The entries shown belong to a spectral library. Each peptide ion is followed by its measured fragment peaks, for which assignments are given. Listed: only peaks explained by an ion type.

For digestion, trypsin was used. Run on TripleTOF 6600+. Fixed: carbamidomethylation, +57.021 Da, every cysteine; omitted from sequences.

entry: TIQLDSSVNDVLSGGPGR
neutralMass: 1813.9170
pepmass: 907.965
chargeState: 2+
data:
  - [329.190, 15, "y3"]
  - [343.202, 38, "b3"]
  - [357.178, 15, "QLD internal"]
  - [386.216, 15, "y4"]
  - [443.233, 46, "y5"]
  - [456.275, 23, "b4"]
  - [530.277, 31, "y6"]
  - [643.346, 31, "y7"]
  - [742.407, 23, "y8"]
  - [857.443, 15, "y9"]
  - [954.460, 15, "y10-NH3"]
  - [1070.559, 23, "y11"]
  - [1073.498, 15, "b10"]
  - [1157.604, 54, "y12"]
  - [1244.626, 69, "y13"]
  - [1342.634, 15, "y14-NH3"]
  - [1359.663, 100, "y14"]
  - [1472.723, 77, "y15"]
  - [1600.797, 15, "y16"]
Assignment confidence: confident

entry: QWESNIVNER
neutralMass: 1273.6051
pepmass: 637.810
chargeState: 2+
data:
  - [102.056, 25, "immonium E"]
  - [214.121, 8, "VN internal"]
  - [228.135, 8, "NI internal"]
  - [287.151, 29, "a2"]
  - [297.133, 21, "b2-H2O"]
  - [298.117, 37, "b2-NH3"]
  - [315.150, 25, "b2"]
  - [401.175, 15, "y3-NH3"]
  - [418.208, 34, "y3"]
  - [427.161, 37, "b3-NH3"]
  - [517.267, 74, "y4"]
  - [630.355, 29, "y5"]
  - [741.317, 12, "b6-NH3"]
  - [744.403, 26, "y6"]
  - [831.437, 100, "y7"]
  - [942.470, 12, "y8-H2O"]
  - [960.483, 85, "y8"]
Assignment confidence: confident